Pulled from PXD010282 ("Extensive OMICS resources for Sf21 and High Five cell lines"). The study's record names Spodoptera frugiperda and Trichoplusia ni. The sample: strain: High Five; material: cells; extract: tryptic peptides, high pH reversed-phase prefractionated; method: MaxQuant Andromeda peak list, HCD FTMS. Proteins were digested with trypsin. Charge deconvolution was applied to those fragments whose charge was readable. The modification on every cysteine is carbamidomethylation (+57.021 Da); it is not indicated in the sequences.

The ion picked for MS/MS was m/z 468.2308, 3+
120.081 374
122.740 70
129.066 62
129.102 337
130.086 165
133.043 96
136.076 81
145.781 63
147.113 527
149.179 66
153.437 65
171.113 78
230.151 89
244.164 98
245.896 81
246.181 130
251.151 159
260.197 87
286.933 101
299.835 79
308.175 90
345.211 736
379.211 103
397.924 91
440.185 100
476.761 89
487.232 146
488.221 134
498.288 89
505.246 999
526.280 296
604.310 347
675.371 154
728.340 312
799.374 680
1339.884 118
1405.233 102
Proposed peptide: LHGAFSDAVCPTK (99%)
Backbone bonds with an ion: 9 of 12
Peaks accounted for: y4 at 505.246; y3 at 345.211; b8 at 799.374; y1 at 147.113; Imm-F at 120.081; y5 at 604.310; y1-H2O at 129.102; b7 at 728.340; b5 at 526.280; y1-NH3 at 130.086; b2 at 251.151; y4-H2O at 487.232; y4-NH3 at 488.221; b4 at 379.211; Imm-C(cam) at 133.043; b3 at 308.175; y2-H2O at 230.151; internal AV at 171.113; internal GA at 129.066